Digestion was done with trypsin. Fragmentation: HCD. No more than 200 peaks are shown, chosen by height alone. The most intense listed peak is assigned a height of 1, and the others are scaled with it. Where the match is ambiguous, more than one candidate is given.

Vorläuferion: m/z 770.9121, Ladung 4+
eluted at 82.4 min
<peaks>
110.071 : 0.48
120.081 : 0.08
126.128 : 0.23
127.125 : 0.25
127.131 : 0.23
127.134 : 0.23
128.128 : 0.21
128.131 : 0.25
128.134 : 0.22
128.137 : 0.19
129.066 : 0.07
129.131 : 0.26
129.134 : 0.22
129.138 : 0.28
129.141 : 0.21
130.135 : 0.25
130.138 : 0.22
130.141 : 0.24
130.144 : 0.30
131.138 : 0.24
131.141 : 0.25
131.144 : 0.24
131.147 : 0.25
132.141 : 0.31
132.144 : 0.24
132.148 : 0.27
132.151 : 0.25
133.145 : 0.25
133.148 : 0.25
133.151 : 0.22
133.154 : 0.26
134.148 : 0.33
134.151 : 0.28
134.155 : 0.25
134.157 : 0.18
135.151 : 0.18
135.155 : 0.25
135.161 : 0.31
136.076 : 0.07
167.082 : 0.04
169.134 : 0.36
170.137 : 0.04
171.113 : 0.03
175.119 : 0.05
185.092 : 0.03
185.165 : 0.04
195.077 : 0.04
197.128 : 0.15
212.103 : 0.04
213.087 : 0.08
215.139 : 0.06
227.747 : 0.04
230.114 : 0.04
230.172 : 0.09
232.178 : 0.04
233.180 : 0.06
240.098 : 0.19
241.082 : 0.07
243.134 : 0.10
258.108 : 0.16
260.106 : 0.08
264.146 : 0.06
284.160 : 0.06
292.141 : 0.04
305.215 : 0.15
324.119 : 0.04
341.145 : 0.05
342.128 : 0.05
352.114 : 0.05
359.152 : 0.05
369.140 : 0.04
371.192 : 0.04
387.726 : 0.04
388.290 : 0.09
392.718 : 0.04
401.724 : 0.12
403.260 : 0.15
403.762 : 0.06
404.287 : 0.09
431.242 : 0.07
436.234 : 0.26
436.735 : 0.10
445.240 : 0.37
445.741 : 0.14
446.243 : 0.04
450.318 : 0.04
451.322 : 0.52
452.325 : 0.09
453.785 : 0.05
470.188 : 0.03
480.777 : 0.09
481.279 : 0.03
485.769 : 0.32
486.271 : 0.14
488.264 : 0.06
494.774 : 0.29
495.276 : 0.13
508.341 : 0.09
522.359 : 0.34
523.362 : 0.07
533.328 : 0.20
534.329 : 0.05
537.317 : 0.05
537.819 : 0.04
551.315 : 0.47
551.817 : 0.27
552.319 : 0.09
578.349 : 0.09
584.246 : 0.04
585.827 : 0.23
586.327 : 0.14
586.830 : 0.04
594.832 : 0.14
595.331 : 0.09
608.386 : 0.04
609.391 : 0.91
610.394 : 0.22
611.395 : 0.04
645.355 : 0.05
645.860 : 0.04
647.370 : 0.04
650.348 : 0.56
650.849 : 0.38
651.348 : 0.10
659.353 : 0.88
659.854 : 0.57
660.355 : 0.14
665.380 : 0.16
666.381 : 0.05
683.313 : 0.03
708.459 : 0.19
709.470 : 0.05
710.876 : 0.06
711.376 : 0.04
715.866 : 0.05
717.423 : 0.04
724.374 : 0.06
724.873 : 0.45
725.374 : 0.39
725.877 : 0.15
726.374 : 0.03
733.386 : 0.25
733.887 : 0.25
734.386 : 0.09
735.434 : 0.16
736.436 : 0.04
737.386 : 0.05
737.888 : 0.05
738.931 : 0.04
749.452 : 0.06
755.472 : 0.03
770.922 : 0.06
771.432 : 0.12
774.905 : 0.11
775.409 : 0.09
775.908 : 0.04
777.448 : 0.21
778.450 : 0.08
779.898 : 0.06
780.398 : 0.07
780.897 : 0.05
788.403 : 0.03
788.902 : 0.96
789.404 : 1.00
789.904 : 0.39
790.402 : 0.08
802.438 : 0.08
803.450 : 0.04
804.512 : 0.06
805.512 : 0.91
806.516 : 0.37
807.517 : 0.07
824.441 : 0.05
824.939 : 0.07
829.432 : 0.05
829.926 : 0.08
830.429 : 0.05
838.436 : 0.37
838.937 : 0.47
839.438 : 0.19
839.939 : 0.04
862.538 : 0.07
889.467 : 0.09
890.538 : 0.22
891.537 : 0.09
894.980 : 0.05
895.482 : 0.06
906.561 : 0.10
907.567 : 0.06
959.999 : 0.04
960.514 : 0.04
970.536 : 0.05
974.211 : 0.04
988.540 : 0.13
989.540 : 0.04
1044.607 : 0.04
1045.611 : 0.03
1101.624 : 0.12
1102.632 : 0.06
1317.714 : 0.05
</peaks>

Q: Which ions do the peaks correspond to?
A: 110.071 Imm-H | 126.128 reporter ion | 127.125 reporter ion | 127.131 reporter ion | 127.134 reporter ion | 128.128 reporter ion | 128.131 reporter ion | 128.134 reporter ion | 128.137 reporter ion | 129.131 reporter ion | 129.134 reporter ion | 129.138 reporter ion | 129.141 reporter ion | 130.135 reporter ion | 130.138 reporter ion | 130.141 reporter ion | 130.144 reporter ion | 131.138 reporter ion | 131.141 reporter ion | 131.144 reporter ion | 131.147 reporter ion | 132.141 reporter ion | 132.144 reporter ion | 132.148 reporter ion | 132.151 reporter ion | 133.145 reporter ion | 133.148 reporter ion | 133.151 reporter ion | 133.154 reporter ion | 134.148 reporter ion | 134.151 reporter ion | 134.155 reporter ion | 134.157 reporter ion | 135.151 reporter ion | 135.155 reporter ion | 135.161 reporter ion | 169.134 internal PV-CO | 170.137 internal PV-CO isotope | 197.128 internal PV | 215.139 internal IE-CO | 230.114 internal EQ-CO | 240.098 internal EQ-H2O | 243.134 internal IE | 258.108 internal EQ | 260.106 internal MQ | 284.160 internal PVS | 305.215 whole tag | 371.192 internal IEQ | 392.718 b5-H2O++ | 401.724 b5++ | 403.260 y5++ | 403.762 y5++ isotope | 436.234 b6-H2O++ | 436.735 b6-H2O++ isotope | 445.240 b6++ | 445.741 b6++ isotope | 446.243 b6++ 2nd isotope | 451.322 y1 | 452.325 y1 isotope | 453.785 y6++ | 485.769 b7-H2O++ | 486.271 b7-H2O++ isotope | 494.774 b7++ | 495.276 b7++ isotope | 522.359 y2 | 523.362 y2 isotope | 551.315 b8++ | 551.817 b8++ isotope | 552.319 b8++ 2nd isotope | 578.349 b3 | 585.827 b9-H2O++ | 586.327 b9-H2O++ isotope | 586.830 b9-H2O++ 2nd isotope | 594.832 b9++ | 595.331 b9++ isotope | 609.391 y3 | 610.394 y3 isotope | 611.395 y3 2nd isotope | 647.370 b4-H2O | 650.348 b10-H2O++ | 650.849 b10-H2O++ isotope | 651.348 y21++++ | 659.353 b10++ | 659.854 b10++ isotope | 660.355 b10++ 2nd isotope | 665.380 b4 | 666.381 b4 isotope | 708.459 y4 | 715.866 b11-H2O++ | 724.873 b11++ | 725.374 b11++ isotope | 725.877 b11++ 2nd isotope | 726.374 b11++ 3rd isotope | 770.922 parent++++ | 779.898 b12-H2O++ | 780.398 b12-H2O++ isotope | 780.897 b12-H2O++ 2nd isotope | 788.902 b12++ | 789.404 b12++ isotope | 789.904 b12++ 2nd isotope | 790.402 b12++ 3rd isotope | 802.438 b5 | 805.512 y5 | 806.516 y5 isotope | 807.517 y5 2nd isotope | 829.432 b13-H2O++ | 829.926 b13-NH3++ | 830.429 b13-NH3++ isotope | 838.436 b13++ | 838.937 b13++ isotope | 839.438 b13++ 2nd isotope | 839.939 b13++ 3rd isotope | 889.467 b6 | 894.980 b14++ | 895.482 b14++ isotope | 906.561 y6 | 907.567 y6 isotope | 970.536 b7-H2O | 988.540 b7 | 989.540 b7 isotope | 1101.624 b8 | 1102.632 b8 isotope

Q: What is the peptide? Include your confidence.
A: (tmtpro)-SSVSHSVLSEMQVIEQETPVSAK(tmtpro), 90%